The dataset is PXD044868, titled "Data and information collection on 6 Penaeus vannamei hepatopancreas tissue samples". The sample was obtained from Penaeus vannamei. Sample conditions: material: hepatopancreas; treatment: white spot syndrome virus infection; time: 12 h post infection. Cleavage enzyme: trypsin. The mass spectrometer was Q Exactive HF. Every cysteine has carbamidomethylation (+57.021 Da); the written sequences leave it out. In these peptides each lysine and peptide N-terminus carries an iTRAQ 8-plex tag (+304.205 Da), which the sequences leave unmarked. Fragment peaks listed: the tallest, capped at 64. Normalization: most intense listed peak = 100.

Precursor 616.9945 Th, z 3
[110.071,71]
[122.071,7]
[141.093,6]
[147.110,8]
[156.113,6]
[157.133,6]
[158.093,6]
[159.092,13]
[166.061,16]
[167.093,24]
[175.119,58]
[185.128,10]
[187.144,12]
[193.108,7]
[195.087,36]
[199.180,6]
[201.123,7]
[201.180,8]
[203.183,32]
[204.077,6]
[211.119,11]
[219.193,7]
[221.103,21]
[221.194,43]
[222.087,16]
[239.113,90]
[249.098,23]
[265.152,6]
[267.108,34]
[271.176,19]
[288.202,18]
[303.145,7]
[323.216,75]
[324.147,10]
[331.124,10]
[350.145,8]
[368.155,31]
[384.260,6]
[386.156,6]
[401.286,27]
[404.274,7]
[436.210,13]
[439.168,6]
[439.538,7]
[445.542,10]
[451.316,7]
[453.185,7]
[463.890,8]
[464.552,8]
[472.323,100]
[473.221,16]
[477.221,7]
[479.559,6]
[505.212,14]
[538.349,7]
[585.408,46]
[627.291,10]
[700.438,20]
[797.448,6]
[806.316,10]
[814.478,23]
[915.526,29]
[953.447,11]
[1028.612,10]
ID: NFEEEVMQSK, 60%
Peak annotations:
[110.071,71] [?]
[122.071,7] [?]
[141.093,6] [?]
[147.110,8] [?]
[156.113,6] [?]
[157.133,6] [?]
[158.093,6] [?]
[159.092,13] [?]
[166.061,16] [?]
[167.093,24] [?]
[175.119,58] [?]
[185.128,10] [?]
[187.144,12] [?]
[193.108,7] [?]
[195.087,36] [?]
[199.180,6] [?]
[201.123,7] [?]
[201.180,8] [?]
[203.183,32] [?]
[204.077,6] [?]
[211.119,11] [?]
[219.193,7] [?]
[221.103,21] [?]
[221.194,43] [?]
[222.087,16] [?]
[239.113,90] [?]
[249.098,23] [?]
[265.152,6] [?]
[267.108,34] [?]
[271.176,19] [?]
[288.202,18] [?]
[303.145,7] [?]
[323.216,75] [?]
[324.147,10] [?]
[331.124,10] [?]
[350.145,8] [?]
[368.155,31] [?]
[384.260,6] [?]
[386.156,6] [?]
[401.286,27] [?]
[404.274,7] [?]
[436.210,13] [?]
[439.168,6] [?]
[439.538,7] [?]
[445.542,10] [?]
[451.316,7] [y1]
[453.185,7] [?]
[463.890,8] [?]
[464.552,8] [?]
[472.323,100] [?]
[473.221,16] [?]
[477.221,7] [?]
[479.559,6] [?]
[505.212,14] [?]
[538.349,7] [y2]
[585.408,46] [?]
[627.291,10] [?]
[700.438,20] [?]
[797.448,6] [y4]
[806.316,10] [?]
[814.478,23] [?]
[915.526,29] [?]
[953.447,11] [b5]
[1028.612,10] [?]